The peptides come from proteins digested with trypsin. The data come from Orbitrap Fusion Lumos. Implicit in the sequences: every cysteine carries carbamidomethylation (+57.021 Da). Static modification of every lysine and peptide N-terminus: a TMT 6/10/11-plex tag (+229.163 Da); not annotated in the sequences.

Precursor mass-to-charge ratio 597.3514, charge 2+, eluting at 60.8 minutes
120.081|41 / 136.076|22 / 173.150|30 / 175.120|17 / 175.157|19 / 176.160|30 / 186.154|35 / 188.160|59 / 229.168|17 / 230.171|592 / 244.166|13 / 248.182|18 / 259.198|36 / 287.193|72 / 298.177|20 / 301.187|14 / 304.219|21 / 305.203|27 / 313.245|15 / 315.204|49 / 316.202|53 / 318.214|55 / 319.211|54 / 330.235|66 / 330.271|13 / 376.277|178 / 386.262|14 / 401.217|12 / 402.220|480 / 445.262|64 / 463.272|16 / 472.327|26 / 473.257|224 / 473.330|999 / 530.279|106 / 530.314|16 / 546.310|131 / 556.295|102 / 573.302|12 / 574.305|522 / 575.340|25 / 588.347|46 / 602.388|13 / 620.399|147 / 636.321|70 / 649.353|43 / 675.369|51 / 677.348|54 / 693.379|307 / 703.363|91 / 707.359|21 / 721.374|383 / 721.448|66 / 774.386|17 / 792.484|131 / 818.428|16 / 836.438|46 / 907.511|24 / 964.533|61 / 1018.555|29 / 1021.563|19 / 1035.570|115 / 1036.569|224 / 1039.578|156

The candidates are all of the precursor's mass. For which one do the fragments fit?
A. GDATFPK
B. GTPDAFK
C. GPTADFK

Result: A, GDATFPK. The b and y ions that match come to 12 for A, 4 for B and 4 for C.

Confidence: secure
Explained peaks: 120.081 -> imm. F, 230.171 -> cleaved tag, 259.198 -> a1, 287.193 -> b1, 376.277 -> y1, 402.220 -> b2, 445.262 -> a3, 473.257 -> b3, 473.330 -> y2, 546.310 -> a4, 556.295 -> b4-H2O, 574.305 -> b4, 588.347 -> prec-H2O++, 602.388 -> y3-H2O, 620.399 -> y3, 693.379 -> a5, 703.363 -> b5-H2O, 721.374 -> b5, 721.448 -> y4, 792.484 -> y5, 818.428 -> b6, 907.511 -> y6